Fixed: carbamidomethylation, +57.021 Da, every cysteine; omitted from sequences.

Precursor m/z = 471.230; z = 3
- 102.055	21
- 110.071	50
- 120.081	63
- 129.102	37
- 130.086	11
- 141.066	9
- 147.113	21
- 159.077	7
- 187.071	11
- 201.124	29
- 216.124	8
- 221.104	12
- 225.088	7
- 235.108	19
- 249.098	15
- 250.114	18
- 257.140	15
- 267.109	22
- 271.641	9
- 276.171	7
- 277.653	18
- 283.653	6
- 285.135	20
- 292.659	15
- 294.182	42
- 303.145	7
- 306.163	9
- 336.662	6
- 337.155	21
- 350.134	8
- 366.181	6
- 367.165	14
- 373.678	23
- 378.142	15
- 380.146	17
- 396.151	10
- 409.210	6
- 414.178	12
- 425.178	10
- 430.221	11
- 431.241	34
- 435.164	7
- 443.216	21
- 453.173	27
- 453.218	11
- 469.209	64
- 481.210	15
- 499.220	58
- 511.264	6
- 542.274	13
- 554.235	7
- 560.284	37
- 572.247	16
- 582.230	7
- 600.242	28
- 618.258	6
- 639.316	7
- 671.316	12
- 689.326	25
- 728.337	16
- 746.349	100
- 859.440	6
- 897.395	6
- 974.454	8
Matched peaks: 147.113 is y1 | 294.182 is y2 | 560.284 is b5 | 746.349 is b6 | 859.440 is b7 | 974.454 is b8 | 129.102 is y1-H2O | 130.086 is y1-NH3 | 276.171 is y2-H2O | 542.274 is b5-H2O | 728.337 is b6-H2O | 120.081 is imm(F)
Best candidate: (+42.01)-IAFADWIN(+0.98)SGFK
Certainty: moderate, 80%
Competing matches: (+42.01)-IAFADWINSGFK selected as M+1, very weak, 10%
A deamidated peptide is hard to tell from a heavier isotope of the unmodified one.
Measured neutral mass: 1410.668 Da

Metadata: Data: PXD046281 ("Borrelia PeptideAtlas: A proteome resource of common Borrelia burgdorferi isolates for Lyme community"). The material is from Borreliella burgdorferi. Recorded for this sample: run type: fraction series; strain: B31-5A4; extract: total proteome, high pH reversed-phase fractionation; fraction: fraction 11.